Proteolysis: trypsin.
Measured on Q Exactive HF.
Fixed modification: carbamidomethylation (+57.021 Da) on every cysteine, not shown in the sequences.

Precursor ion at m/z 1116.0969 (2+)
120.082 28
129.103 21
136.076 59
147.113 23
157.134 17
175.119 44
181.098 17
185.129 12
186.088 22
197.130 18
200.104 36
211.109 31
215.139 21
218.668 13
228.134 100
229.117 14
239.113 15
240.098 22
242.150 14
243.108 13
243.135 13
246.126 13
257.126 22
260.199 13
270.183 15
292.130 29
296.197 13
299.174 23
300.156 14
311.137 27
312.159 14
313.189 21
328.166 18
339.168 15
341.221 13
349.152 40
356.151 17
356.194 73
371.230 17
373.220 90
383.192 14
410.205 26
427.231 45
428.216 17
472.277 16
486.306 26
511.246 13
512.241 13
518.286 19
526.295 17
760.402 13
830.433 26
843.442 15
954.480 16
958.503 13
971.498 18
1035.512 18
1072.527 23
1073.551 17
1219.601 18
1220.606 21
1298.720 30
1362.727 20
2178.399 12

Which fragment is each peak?
y1: 147.113
y2: 260.199
y4: 518.286
y6: 760.402
y8: 1035.512
y11: 1362.727
b2: 228.134
b3: 356.194
b4: 427.231
y1-18: 129.103
y3-18: 371.230
y11-64: 1298.720
b2-17: 211.109
b3-17: 339.168
b4-17: 410.205
ALD internal: 300.156
QAL internal: 313.189
QALD internal: 428.216

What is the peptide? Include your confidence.
1) VQQALDTITLLQM[+15.9949]EIEELK (0.99)

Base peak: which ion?
The ion at m/z 228.134 is b2, corresponding to the first 2 residues (VQ), charge 1+.

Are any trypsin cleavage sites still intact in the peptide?
No, none.

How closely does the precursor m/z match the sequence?
Calc. m/z 1116.0956, error +1.2 ppm.

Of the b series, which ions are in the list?
b2, b3 and b4.